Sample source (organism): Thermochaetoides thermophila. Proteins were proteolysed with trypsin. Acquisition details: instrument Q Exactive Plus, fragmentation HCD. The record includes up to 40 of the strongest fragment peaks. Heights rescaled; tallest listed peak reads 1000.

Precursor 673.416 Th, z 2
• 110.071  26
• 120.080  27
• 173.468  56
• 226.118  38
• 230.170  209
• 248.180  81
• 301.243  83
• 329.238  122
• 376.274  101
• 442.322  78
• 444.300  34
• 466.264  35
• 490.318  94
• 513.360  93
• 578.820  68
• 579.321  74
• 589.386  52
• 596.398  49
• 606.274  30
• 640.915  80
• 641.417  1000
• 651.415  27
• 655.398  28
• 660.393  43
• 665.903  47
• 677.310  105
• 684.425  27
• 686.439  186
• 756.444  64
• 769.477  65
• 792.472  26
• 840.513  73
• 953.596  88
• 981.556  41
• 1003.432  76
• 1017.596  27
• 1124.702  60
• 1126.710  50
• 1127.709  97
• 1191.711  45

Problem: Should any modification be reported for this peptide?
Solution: Yes. Reportable: a TMT 6/10/11-plex tag on the N-terminus, oxidation on M4 and a TMT 6/10/11-plex tag on K8.

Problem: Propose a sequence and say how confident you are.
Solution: (tmt)-VLAM(ox)PNVK(tmt)
Certainty: 98%

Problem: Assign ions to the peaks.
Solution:
precursor-CH4SO++ 641.417
tag ion 230.170
y4 686.439
b1 329.238
y1 376.274
b3 513.360
y7-CH4SO 953.596
a1 301.243
b2 442.322
y6-CH4SO 840.513
y5-CH4SO 769.477
y3 589.386
b4-CH4SO 596.398
b4 660.393
y7 1017.596

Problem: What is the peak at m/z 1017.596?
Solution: m/z 1017.596 is due to y7, that is, the last 7 residues (LAMPNVK), charge 1+.